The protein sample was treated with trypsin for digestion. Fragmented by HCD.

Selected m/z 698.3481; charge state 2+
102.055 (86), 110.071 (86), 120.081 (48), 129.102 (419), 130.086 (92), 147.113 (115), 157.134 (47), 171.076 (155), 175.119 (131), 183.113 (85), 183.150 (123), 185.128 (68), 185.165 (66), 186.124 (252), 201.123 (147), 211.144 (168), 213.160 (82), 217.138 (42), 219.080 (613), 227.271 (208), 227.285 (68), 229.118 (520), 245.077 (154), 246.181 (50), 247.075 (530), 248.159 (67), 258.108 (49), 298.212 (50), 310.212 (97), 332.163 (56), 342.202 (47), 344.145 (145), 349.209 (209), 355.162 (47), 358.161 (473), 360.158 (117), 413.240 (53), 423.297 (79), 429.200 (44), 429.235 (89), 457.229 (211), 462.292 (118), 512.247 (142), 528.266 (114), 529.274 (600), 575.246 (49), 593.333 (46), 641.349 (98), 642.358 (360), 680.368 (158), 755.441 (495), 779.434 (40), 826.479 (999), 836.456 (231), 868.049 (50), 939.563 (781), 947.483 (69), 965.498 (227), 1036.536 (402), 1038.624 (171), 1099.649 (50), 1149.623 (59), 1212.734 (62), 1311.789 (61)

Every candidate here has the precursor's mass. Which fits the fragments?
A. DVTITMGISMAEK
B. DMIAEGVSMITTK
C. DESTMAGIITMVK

B

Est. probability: 99%
Peak assignments:
147.113,y(1)
248.159,y(2)
349.209,y(3)
462.292,y(4)
593.333,y(5)
680.368,y(6)
779.434,y(7)
836.456,y(8)
965.498,y(9)
1036.536,y(10)
1149.623,y(11)
247.075,b(2)
360.158,b(3)
129.102,y(1)-18
130.086,y(1)-17
947.483,y(9)-18
219.080,a(2)
332.163,a(3)
258.108,internal AEG
102.055,Imm-E